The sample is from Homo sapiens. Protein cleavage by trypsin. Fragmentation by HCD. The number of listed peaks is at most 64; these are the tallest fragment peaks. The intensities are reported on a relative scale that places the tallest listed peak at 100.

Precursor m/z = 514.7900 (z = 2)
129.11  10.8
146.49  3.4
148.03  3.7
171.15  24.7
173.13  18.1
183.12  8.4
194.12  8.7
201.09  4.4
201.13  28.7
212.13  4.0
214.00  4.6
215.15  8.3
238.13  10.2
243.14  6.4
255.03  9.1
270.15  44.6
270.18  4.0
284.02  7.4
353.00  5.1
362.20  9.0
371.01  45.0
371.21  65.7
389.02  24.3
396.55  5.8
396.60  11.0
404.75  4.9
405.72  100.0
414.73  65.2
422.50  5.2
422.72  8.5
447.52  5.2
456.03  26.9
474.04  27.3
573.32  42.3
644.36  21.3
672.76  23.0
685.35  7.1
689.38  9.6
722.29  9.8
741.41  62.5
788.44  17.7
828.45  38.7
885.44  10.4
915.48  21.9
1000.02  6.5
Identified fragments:
y(7)++	371.21
y(8)-H2O++	405.72
y(8)++	414.73
y(5)+	573.32
y(6)+	644.36
y(7)+	741.41
y(8)+	828.45
y(9)+	915.48
Matches:
#1 LSSPAVIN[Deamidated]AR [good]
PTMs: deamidation on N8
Molecular formula: C44H77N13O15
Theoretical neutral mass: 1027.5662 Da
Matched intensity: 47%
Protein's organism: Homo sapiens
Observed mass: 1027.565 Da
Residues whose order the peaks leave open: V6-R10